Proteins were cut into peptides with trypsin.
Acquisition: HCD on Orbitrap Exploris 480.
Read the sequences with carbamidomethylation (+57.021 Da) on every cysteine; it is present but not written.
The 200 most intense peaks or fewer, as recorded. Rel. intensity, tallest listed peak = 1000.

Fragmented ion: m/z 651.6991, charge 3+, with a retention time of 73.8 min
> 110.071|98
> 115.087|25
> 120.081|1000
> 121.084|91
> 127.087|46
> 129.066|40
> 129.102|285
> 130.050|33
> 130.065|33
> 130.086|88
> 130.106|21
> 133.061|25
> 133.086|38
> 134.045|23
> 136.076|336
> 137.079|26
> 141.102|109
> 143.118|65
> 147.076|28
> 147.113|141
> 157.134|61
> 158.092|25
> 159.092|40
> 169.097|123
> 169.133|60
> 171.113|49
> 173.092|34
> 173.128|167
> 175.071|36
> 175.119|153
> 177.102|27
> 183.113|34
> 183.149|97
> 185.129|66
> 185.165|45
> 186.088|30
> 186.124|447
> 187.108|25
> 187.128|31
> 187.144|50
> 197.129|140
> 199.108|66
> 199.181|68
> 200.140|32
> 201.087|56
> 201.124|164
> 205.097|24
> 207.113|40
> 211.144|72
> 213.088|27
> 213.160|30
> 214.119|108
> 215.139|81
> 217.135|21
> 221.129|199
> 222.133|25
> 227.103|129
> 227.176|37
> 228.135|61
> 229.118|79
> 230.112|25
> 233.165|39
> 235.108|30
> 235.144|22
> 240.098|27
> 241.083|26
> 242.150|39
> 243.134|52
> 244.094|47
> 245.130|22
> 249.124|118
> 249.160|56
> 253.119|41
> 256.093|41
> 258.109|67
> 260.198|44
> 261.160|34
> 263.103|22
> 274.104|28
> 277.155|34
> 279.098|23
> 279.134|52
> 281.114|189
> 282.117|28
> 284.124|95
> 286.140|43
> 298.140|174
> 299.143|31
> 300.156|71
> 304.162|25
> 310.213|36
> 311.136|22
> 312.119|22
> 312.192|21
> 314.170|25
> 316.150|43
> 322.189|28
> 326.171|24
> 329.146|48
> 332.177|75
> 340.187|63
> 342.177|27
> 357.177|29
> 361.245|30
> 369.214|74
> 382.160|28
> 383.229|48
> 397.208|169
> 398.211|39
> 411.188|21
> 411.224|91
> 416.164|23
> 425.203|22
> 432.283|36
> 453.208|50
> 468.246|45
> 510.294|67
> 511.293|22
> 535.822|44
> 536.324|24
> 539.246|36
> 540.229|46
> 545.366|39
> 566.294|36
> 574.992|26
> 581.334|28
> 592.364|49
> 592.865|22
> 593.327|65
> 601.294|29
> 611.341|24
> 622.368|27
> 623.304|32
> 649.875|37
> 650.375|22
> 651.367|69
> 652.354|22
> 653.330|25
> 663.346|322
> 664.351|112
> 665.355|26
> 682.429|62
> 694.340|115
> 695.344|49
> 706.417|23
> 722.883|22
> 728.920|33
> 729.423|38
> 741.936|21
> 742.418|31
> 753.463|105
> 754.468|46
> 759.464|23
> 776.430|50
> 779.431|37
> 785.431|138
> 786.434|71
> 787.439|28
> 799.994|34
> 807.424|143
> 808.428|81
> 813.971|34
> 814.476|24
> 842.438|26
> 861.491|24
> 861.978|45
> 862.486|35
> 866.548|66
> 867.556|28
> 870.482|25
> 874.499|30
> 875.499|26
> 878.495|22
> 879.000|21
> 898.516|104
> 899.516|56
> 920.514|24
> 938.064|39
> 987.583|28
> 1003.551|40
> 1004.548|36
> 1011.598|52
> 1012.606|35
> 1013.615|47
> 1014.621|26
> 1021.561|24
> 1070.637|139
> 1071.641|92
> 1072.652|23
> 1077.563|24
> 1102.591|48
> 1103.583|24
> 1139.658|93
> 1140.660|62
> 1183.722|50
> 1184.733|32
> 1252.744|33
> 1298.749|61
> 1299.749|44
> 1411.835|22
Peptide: NVQEALDLGFIAHLATIK
Assignment confidence: 0.99
Next best: none in contention
Calculated monoisotopic mass: 1952.0731 Da
Precursor error: +1.2 ppm
Explained intensity: 32%
Neutral mass: 1952.075 Da
Peptide ends: one end was not made by the enzyme
Order not shown by the fragments: N1-V2
Ions assigned: 110.071 -> Imm-H, 120.081 -> Imm-F, 121.084 -> Imm-F isotope, 129.102 -> y1-H2O, 130.086 -> y1-NH3, 147.113 -> y1, 186.124 -> a2, 187.128 -> a2 isotope, 214.119 -> b2, 260.198 -> y2, 286.140 -> int. DLG, 300.156 -> int. ALD, 311.136 -> int. QEA-H2O, 314.170 -> int. EAL, 322.189 -> int. IAH, 329.146 -> int. QEA, 342.177 -> b3, 357.177 -> int. VQE, 361.245 -> y3, 432.283 -> y4, 453.208 -> b4-H2O, 535.822 -> y10 2+, 536.324 -> y10 2+ isotope, 545.366 -> y5, 592.364 -> y11 2+, 592.865 -> y11 2+ isotope, 649.875 -> y12 2+, 650.375 -> y12 2+ isotope, 682.429 -> y6, 706.417 -> y13 2+, 741.936 -> y14 2+, 753.463 -> y7, 754.468 -> y7 isotope, 861.491 -> y16-H2O 2+, 861.978 -> y16-NH3 2+, 862.486 -> y16-NH3 2+ isotope, 866.548 -> y8, 867.556 -> y8 isotope, 870.482 -> y16 2+, 1013.615 -> y9, 1014.621 -> y9 isotope, 1070.637 -> y10, 1071.641 -> y10 isotope, 1072.652 -> y10 2nd isotope, 1183.722 -> y11, 1184.733 -> y11 isotope, 1298.749 -> y12, 1299.749 -> y12 isotope, 1411.835 -> y13